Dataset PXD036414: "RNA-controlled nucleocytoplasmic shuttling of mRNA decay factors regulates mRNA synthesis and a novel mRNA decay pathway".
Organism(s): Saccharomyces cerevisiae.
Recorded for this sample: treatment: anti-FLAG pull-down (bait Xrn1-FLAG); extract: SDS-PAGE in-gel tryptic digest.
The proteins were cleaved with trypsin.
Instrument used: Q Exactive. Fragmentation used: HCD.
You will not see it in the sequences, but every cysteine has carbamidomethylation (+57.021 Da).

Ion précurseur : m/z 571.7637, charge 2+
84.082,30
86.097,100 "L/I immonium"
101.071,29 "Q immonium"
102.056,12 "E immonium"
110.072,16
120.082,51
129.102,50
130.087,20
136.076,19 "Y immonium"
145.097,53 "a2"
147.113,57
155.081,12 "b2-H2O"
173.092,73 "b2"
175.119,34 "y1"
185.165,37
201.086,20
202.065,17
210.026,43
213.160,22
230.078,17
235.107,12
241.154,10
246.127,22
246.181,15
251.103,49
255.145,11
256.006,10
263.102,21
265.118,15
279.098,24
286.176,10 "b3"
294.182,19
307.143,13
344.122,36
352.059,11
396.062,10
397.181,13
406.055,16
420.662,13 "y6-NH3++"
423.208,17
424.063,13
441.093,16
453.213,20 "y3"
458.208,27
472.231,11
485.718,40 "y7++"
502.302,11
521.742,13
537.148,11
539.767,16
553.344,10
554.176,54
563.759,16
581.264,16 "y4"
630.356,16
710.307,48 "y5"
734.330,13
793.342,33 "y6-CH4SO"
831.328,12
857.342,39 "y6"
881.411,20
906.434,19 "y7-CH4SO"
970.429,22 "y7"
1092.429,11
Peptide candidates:
* TALM[Oxidation]EQYDR (near certain)
Modified residues: oxidation on M4; Elemental formula: C47H75N13O18S; Monoisotopic mass: 1141.5074 Da; Precursor error: +4.8 ppm; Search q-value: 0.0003; Protein: Cargo-transport protein YPP1 (YPP1, P46951); Position in protein: 136-144; Taxon: Saccharomyces cerevisiae; Order taken from the database: T1-A2, Y7-D8